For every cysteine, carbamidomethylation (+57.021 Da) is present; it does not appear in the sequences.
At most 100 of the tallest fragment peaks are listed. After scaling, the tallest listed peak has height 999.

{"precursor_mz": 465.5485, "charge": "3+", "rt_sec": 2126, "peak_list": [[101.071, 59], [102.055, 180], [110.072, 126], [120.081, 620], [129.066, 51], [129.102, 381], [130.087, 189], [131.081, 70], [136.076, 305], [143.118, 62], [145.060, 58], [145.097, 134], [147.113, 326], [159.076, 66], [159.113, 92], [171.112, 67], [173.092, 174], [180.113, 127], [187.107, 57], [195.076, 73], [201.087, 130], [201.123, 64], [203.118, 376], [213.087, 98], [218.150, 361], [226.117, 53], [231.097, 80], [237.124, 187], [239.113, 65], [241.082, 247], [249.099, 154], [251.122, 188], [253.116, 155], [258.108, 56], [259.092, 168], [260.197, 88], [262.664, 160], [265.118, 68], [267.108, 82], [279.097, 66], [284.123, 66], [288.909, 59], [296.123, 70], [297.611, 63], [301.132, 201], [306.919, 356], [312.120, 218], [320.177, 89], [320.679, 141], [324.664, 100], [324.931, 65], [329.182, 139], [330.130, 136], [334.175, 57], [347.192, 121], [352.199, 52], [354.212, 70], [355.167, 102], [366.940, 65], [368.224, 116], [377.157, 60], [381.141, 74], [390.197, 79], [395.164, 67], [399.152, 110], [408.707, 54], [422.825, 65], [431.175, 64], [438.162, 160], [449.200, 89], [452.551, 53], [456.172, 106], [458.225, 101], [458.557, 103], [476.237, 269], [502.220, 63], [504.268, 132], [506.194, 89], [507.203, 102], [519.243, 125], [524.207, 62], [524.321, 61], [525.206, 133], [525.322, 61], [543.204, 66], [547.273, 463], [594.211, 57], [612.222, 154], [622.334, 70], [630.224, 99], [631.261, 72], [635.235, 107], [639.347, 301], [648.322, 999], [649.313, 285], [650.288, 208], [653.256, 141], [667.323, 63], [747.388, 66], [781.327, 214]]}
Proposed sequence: EEASGSSVTAEEAK (almost certain, 99%)
Precursor mass error: +2.0 ppm
Backbone bonds with an ion: 9 of 13
Source protein: X-ray repair cross-complementing protein 5 (XRCC5, P13010)
Order taken from the database: S4-S7
Ions assigned:
147.113 → y1
218.150 → y2
347.192 → y3
476.237 → y4
547.273 → y5
648.322 → y6
324.664 → y6++
747.388 → y7
259.092 → b2
330.130 → b3
129.102 → y1-H2O
130.087 → y1-NH3
201.123 → y2-NH3
329.182 → y3-H2O
458.225 → y4-H2O
408.707 → y8-H2O++
241.082 → b2-H2O
312.120 → b3-H2O
399.152 → b4-H2O
456.172 → b5-H2O
543.204 → b6-H2O
102.055 → a1
231.097 → a2
431.175 → internal TAEE

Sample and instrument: Biological source: Homo sapiens. Experimental condition: material: colorectal tissue, microdissected cells (FFPE); clinical group: adenoma. enzyme=trypsin. The fragmentation method was HCD.